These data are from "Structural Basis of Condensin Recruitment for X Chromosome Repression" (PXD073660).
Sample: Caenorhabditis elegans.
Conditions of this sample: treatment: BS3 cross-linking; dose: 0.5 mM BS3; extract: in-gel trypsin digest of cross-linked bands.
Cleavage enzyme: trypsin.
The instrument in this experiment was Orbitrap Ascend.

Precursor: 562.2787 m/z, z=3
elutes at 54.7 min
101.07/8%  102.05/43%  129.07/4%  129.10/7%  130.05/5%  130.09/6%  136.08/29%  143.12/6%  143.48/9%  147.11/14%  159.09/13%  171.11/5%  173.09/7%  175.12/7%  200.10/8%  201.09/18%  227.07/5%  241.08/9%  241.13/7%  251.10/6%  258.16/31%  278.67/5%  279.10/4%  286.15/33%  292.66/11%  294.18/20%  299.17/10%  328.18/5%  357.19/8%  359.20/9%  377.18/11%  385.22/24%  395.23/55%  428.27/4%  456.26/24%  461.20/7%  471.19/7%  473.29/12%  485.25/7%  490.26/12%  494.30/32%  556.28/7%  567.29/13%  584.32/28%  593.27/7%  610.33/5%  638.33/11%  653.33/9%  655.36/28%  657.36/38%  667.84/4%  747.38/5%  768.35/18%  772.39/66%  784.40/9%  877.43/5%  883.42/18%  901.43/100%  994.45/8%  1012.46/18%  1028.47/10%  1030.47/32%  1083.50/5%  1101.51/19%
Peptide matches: {"WVVAQAEEDYVTFK": "very strong"}
Chemical formula: C79H113N17O24 | Calculated monoisotopic mass: 1683.8144 Da | Precursor error: -0.1 ppm | Share of listed intensity explained: 80% | Cleavages seen: 12 of 13 | Precursor neutral mass: 1683.814 Da
Identified fragments: 101.07 -> Imm-Q, 102.05 -> Imm-E, 129.10 -> y1-H2O+, 130.09 -> y1-NH3+, 136.08 -> Imm-Y, 143.12 -> internal VA-CO, 147.11 -> y1+, 159.09 -> Imm-W, 171.11 -> internal VA, 173.09 -> internal AE-CO, 200.10 -> internal AQ, 201.09 -> internal AE, 251.10 -> internal DY-CO, 258.16 -> a2+, 279.10 -> internal DY, 286.15 -> b2+, 294.18 -> y2+, 299.17 -> internal VAQ, 385.22 -> b3+, 395.23 -> y3+, 428.27 -> a4+, 456.26 -> b4+, 494.30 -> y4+, 556.28 -> prec-H2O+++, 567.29 -> b5-NH3+, 584.32 -> b5+, 638.33 -> b6-NH3+, 655.36 -> b6+, 657.36 -> y5+, 772.39 -> y6+, 784.40 -> b7+, 883.42 -> y7-H2O+, 901.43 -> y7+, 1012.46 -> y8-H2O+, 1028.47 -> b9+, 1030.47 -> y8+, 1083.50 -> y9-H2O+, 1101.51 -> y9+